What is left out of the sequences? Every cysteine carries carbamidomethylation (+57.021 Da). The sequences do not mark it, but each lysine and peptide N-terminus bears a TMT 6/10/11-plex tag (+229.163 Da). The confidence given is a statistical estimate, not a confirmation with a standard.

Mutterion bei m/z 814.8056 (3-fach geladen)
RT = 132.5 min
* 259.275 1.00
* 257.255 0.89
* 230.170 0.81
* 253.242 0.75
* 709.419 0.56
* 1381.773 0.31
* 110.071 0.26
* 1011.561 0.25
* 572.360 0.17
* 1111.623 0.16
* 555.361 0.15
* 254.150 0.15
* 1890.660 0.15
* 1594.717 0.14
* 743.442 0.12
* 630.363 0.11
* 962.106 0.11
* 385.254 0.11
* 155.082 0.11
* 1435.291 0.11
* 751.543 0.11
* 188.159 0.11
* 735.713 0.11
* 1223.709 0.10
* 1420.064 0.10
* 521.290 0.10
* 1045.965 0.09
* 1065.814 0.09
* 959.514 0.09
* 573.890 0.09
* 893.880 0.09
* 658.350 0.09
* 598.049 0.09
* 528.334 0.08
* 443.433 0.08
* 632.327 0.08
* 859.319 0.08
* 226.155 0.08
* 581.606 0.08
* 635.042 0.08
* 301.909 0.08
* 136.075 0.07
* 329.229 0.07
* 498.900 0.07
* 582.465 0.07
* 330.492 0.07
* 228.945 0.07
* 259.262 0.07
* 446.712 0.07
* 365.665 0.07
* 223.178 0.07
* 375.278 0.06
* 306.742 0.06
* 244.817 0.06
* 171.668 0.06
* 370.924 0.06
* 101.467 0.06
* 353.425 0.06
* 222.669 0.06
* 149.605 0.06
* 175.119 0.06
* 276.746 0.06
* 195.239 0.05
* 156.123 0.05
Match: IQTHPGVVGTIVVNNEGIPIR
Estimated confidence: 0.90
Theoretical neutral mass: 2441.3957 Da | Bond coverage: 8 of 20 | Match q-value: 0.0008
Annotated peaks:
* 259.275 1.00 ?
* 257.255 0.89 ?
* 230.170 0.81 cleaved tag
* 253.242 0.75 ?
* 709.419 0.56 b4
* 1381.773 0.31 y13
* 110.071 0.26 imm. H
* 1011.561 0.25 y9
* 572.360 0.17 b3
* 1111.623 0.16 ?
* 555.361 0.15 y5
* 254.150 0.15 internal PGV
* 1890.660 0.15 ?
* 1594.717 0.14 ?
* 743.442 0.12 ?
* 630.363 0.11 ?
* 962.106 0.11 ?
* 385.254 0.11 y3
* 155.082 0.11 ?
* 1435.291 0.11 ?
* 751.543 0.11 ?
* 188.159 0.11 ?
* 735.713 0.11 ?
* 1223.709 0.10 y11
* 1420.064 0.10 ?
* 521.290 0.10 ?
* 1045.965 0.09 ?
* 1065.814 0.09 ?
* 959.514 0.09 ?
* 573.890 0.09 ?
* 893.880 0.09 ?
* 658.350 0.09 ?
* 598.049 0.09 ?
* 528.334 0.08 ?
* 443.433 0.08 ?
* 632.327 0.08 ?
* 859.319 0.08 ?
* 226.155 0.08 ?
* 581.606 0.08 ?
* 635.042 0.08 ?
* 301.909 0.08 ?
* 136.075 0.07 ?
* 329.229 0.07 ?
* 498.900 0.07 ?
* 582.465 0.07 ?
* 330.492 0.07 ?
* 228.945 0.07 ?
* 259.262 0.07 ?
* 446.712 0.07 ?
* 365.665 0.07 ?
* 223.178 0.07 ?
* 375.278 0.06 ?
* 306.742 0.06 ?
* 244.817 0.06 ?
* 171.668 0.06 ?
* 370.924 0.06 ?
* 101.467 0.06 ?
* 353.425 0.06 ?
* 222.669 0.06 ?
* 149.605 0.06 ?
* 175.119 0.06 y1
* 276.746 0.06 ?
* 195.239 0.05 ?
* 156.123 0.05 ?

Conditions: Species of origin: Mytilus galloprovincialis. Sample conditions: run type: fraction series; material: gills; mixed conditions: control, solvent control (acetone) and TDCPP 10 µg/L at 7 and 28 days; extract: high pH reversed-phase peptide fraction; fraction: fraction 6. The digesting enzyme was trypsin. Spectra from LTQ Orbitrap Elite.